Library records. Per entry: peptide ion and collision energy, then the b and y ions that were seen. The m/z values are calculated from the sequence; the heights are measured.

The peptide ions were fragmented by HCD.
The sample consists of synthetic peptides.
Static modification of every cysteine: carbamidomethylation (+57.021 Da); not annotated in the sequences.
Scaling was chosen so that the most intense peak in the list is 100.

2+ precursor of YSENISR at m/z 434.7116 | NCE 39
175.119 65 y1
251.103 13 b2
262.151 51 y2
375.235 25 y3
380.145 1 b3
489.278 60 y4
494.188 1 b4
618.321 49 y5
705.353 100 y6

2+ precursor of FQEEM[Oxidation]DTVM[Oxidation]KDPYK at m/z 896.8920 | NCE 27
147.113 11 y1
276.134 38 b2
310.176 8 y2
405.177 15 b3
407.229 100 y3
522.256 13 y4
534.219 7 b4
630.286 2 y10(2+)
650.351 8 y5
681.255 3 b5
693.781 3 b11(2+)
694.807 8 y11(2+)
759.329 29 y12(2+)
796.282 6 b6
797.386 10 y6
823.358 10 y13(2+)
996.398 4 b8
997.502 13 y8
1112.529 8 y9
1259.565 8 y10
1271.528 3 b10
1386.555 38 b11
1388.607 5 y11
1517.650 14 y12
1646.671 3 b13

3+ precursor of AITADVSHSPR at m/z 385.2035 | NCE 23
175.119 1 y1
185.128 9 b2
248.635 1 y4(2+)
272.172 2 y2
286.176 1 b3
292.151 1 y5(2+)
341.685 4 y6(2+)
359.204 5 y3
399.199 9 y7(2+)
434.717 12 y8(2+)
485.241 100 y9(2+)
496.263 4 y4
541.783 3 y10(2+)
583.295 10 y5
682.363 3 y6
797.390 6 y7
868.427 1 y8

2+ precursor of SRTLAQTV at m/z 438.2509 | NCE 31
118.086 34 y1
219.134 59 y2
244.140 5 b2
265.158 9 b5(2+)
329.188 9 b6(2+)
345.188 7 b3
347.193 1 y3
379.711 5 b7(2+)
458.272 39 b4
529.309 100 b5
657.368 97 b6
758.416 20 b7

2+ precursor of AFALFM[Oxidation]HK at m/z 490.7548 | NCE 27
147.113 8 y1
219.113 70 b2
284.172 11 y2
289.641 2 y4(2+)
290.150 45 b3
346.183 8 y5(2+)
381.702 40 y6(2+)
403.234 4 b4
431.207 10 y3
455.236 34 y7(2+)
550.302 1 b5
578.276 49 y4
691.360 47 y5
697.338 1 b6
762.397 100 y6
834.397 2 b7
909.465 3 y7

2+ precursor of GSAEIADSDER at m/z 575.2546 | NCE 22
145.061 2 b2
175.119 2 y1
216.098 3 b3
304.162 7 y2
345.140 34 b4
346.646 1 y6(2+)
403.188 3 y7(2+)
419.188 4 y3
458.225 31 b5
467.709 5 y8(2+)
503.228 11 y9(2+)
506.221 11 y4
529.262 12 b6
546.744 1 y10(2+)
621.247 37 y5
644.289 4 b7
692.285 100 y6
731.321 1 b8
805.369 46 y7
846.348 2 b9
934.411 12 y8
975.390 1 b10
1005.448 3 y9